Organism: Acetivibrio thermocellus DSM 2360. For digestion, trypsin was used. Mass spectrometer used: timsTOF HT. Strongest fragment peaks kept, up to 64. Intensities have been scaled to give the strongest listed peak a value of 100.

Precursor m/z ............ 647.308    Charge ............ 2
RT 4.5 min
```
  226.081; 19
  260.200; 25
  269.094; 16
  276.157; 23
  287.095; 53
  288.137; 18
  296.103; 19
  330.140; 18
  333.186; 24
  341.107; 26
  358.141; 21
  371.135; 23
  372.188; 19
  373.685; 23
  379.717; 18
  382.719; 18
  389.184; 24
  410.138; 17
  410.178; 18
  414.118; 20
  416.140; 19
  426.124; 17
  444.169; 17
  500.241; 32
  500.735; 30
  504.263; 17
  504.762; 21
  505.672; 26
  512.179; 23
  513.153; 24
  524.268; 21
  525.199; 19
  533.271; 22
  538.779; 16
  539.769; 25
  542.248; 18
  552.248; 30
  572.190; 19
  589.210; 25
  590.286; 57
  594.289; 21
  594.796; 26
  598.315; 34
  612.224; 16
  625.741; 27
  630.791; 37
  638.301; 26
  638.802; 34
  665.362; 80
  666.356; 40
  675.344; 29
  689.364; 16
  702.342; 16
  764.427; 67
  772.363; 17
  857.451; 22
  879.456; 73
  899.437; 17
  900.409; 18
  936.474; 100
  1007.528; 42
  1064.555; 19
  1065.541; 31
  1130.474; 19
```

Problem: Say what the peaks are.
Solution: 260.200 is y2 | 665.362 is y5 | 764.427 is y6 | 382.719 is y6^2 | 879.456 is y7 | 936.474 is y8 | 1007.528 is y9 | 504.263 is y9^2 | 1064.555 is y10 | 590.286 is y11^2 | 287.095 is b3 | 358.141 is b4 | 524.268 is y10-NH3^2 | 341.107 is b4-NH3 | 512.179 is b6-H2O | 513.153 is b6-NH3 | 612.224 is b7-NH3 | 1130.474 is b11-NH3 | 330.140 is a4 | 638.301 is precursor-H2O^2 | 638.802 is precursor-NH3^2 | 504.762 is y9^2 13C

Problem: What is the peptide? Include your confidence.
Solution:
- NDGAGDVYQNIK, probability 0.99

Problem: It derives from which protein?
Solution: Beta-xylanase (Cthe_1838, A3DGI0), residues 121 to 132.

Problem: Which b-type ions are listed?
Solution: b3 and b4.

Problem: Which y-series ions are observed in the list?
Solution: y2, y5, y6, y7, y8, y9, y10 and y11.

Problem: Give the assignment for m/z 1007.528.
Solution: m/z 1007.528 is y9: the last 9 residues (AGDVYQNIK), charge 1+.